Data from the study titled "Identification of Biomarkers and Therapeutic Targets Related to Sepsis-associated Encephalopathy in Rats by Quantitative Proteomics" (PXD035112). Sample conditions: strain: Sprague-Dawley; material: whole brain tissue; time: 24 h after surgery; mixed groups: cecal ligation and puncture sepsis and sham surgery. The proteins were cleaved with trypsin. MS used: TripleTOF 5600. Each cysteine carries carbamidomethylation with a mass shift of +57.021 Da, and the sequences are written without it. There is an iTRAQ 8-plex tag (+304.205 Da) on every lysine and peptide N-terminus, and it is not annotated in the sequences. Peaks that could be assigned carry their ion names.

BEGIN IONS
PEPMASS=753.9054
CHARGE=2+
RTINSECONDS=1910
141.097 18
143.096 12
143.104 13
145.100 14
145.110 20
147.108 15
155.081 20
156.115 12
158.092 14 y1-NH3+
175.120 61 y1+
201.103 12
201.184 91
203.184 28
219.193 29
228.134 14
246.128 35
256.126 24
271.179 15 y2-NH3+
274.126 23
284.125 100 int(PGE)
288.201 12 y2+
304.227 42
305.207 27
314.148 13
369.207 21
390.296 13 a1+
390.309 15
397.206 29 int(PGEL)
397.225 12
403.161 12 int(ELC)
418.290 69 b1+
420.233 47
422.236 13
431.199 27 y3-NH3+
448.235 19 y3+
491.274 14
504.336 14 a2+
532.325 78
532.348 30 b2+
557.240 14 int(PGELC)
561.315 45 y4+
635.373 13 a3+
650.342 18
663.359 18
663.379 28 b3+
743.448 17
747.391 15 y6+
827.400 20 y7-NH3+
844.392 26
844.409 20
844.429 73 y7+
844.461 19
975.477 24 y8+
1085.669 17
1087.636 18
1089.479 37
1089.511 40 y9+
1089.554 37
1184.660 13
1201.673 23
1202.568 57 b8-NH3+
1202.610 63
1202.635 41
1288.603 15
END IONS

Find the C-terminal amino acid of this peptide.
That is arginine (R).

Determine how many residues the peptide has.
10 residues long.

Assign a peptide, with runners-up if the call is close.
LNMPGELCIR (confidence 0.99)

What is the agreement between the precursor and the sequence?
Theoretical m/z 753.9073; mass error -2.6 ppm.

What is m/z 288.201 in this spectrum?
For m/z 288.201, the assignment is y2+: the last 2 residues (IR), charge 1+.

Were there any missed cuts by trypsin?
None present.

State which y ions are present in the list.
y1, y2, y3, y4, y6, y7, y8 and y9.